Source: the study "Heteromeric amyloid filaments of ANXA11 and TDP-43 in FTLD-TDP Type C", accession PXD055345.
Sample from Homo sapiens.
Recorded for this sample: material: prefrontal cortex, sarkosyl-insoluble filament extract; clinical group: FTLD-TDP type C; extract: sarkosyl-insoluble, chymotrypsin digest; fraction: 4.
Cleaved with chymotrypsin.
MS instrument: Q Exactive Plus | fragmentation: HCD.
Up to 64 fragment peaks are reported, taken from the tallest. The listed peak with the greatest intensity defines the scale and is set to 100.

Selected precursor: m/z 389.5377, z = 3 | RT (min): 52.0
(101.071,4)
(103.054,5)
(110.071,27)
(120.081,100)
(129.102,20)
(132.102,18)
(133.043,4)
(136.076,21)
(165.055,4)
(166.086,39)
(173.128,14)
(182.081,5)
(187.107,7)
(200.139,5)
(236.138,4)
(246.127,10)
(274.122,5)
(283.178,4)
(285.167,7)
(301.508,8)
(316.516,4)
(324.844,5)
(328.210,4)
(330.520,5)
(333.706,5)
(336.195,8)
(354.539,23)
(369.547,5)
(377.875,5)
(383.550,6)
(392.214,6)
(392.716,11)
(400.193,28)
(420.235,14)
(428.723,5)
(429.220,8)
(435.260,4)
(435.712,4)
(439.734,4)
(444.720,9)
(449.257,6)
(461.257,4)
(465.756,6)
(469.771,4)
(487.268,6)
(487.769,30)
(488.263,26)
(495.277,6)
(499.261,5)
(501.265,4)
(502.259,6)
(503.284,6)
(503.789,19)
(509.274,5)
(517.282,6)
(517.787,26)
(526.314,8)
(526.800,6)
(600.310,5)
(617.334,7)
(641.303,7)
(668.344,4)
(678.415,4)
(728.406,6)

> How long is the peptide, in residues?
A total of 9 residues.

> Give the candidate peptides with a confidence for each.
1. RQDVTKC[Carbamidomethyl]LF [0.99]

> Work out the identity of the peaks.
mz,ion
166.086,y1
668.344,y5
285.167,b2
400.193,b3
499.261,b4
600.310,b5
728.406,b6
444.720,b7^2
501.265,b8^2
435.712,b7-H2O^2
101.071,Imm-Q
120.081,Imm-F
133.043,Imm-C(cam)

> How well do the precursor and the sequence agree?
The deviation from the calculated m/z of 389.5377 is -0.1 ppm.

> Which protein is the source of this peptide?
LETM1 domain-containing protein 1 (LETMD1, Q6P1Q0), residues 132 to 140.

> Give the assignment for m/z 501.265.
The peak at m/z 501.265 comes from b8^2, that is, the first 8 residues (RQDVTKCL), charge 2+.